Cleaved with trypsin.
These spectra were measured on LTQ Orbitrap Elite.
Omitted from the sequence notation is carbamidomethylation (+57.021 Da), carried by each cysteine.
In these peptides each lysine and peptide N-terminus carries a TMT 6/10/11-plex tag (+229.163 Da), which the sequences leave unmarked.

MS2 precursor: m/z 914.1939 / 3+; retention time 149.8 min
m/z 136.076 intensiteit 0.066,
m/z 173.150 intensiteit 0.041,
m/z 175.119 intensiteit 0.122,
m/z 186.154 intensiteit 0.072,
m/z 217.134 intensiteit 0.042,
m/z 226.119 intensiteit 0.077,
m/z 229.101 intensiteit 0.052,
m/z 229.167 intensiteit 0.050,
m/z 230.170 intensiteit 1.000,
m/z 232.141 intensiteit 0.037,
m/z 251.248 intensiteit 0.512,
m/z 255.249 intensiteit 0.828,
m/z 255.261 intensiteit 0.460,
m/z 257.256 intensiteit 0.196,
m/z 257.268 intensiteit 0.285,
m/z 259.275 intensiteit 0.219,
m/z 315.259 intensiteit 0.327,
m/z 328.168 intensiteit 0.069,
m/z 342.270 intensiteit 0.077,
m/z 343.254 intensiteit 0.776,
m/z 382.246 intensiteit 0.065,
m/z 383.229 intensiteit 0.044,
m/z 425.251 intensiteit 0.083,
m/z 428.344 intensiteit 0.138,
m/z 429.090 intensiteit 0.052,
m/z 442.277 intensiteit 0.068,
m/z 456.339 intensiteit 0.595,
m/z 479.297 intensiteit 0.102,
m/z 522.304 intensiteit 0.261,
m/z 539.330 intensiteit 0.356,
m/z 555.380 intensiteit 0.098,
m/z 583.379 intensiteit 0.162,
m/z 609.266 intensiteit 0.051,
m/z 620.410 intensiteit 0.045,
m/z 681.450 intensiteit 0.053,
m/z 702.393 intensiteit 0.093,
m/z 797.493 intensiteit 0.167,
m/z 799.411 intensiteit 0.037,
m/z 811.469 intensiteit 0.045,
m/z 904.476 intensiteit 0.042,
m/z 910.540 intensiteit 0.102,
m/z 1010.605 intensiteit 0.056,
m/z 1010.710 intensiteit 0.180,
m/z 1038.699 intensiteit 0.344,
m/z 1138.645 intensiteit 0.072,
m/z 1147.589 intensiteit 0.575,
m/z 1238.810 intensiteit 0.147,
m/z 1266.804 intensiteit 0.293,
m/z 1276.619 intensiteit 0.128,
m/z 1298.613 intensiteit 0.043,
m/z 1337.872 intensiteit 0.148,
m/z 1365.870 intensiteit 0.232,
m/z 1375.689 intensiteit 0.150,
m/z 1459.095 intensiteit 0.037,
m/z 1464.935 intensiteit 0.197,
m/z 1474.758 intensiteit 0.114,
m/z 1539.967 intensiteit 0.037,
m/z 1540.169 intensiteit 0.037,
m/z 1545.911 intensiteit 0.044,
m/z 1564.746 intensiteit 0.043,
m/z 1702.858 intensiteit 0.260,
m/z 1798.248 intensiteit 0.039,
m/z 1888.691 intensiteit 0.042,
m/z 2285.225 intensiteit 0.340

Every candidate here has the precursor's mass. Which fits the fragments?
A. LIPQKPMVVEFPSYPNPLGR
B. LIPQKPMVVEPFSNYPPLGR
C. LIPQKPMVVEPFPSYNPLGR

(B)
Looking at matched b and y ions, we get 17 for A, 19 for B and 17 for C.

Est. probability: 99%
Ions assigned: 136.076 [Y immonium], 175.119 [y1], 226.119 [PQ internal], 229.101 [PM internal], 230.170 [whole tag], 232.141 [y2], 315.259 [a1], 328.168 [PMV internal], 343.254 [b1], 425.251 [y4-17], 428.344 [a2], 442.277 [y4], 456.339 [b2], 522.304 [y5-17], 539.330 [y5], 583.379 [PQK internal], 609.266 [PFSNY internal], 681.450 [b4], 702.393 [y6], 797.493 [b10^2+], 799.411 [y7-17], 811.469 [PQKPM internal], 910.540 [b12-18^2+], 1010.710 [a5], 1038.699 [b5], 1147.589 [y10], 1238.810 [a7], 1266.804 [b7], 1276.619 [y11], 1337.872 [a8], 1365.870 [b8], 1375.689 [y12], 1464.935 [b9], 1474.758 [y13], 1702.858 [y15], 2285.225 [y18]